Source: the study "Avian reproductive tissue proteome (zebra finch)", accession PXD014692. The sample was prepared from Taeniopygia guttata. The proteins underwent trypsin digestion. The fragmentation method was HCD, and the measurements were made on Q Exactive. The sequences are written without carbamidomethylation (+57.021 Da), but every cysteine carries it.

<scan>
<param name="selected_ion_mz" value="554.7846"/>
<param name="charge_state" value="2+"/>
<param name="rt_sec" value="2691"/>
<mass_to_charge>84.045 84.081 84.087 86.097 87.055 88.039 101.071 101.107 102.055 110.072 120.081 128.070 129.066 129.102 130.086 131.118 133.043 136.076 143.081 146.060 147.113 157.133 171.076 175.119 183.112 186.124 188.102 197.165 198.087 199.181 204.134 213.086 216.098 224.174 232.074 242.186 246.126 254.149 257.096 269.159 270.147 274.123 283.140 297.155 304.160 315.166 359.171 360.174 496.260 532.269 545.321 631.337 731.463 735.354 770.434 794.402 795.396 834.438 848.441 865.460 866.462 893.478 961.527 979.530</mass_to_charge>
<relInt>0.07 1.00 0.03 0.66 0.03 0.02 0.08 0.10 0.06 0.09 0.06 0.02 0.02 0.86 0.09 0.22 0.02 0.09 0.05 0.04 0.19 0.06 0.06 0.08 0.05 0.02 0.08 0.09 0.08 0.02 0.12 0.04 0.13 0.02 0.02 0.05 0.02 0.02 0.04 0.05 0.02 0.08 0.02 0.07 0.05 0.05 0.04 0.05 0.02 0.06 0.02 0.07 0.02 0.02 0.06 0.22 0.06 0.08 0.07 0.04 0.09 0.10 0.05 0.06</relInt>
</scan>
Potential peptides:
- NTVYVVEER: 99%
Modifications: none
Formula: C48H77N13O17
Precursor error: -1.3 ppm
Share of listed intensity explained: 20%
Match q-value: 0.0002
From protein: Cysteine-rich and transmembrane domain-containing protein 1 (CYSTM1, H0YTR2)
Protein's organism: Taeniopygia guttata
Precursor neutral mass: 1107.555 Da
Stretches of unproven order: N1-T2, V6-E7
Fragment ions:
794.402,y6
216.098,b2
893.478,y7
136.076,imm Y
198.087,b2-H2O
175.119,y1
188.102,a2
631.337,y5
84.045,imm E-H2O
297.155,b3-H2O
532.269,y4
102.055,imm E
304.160,y2
315.166,b3
87.055,a1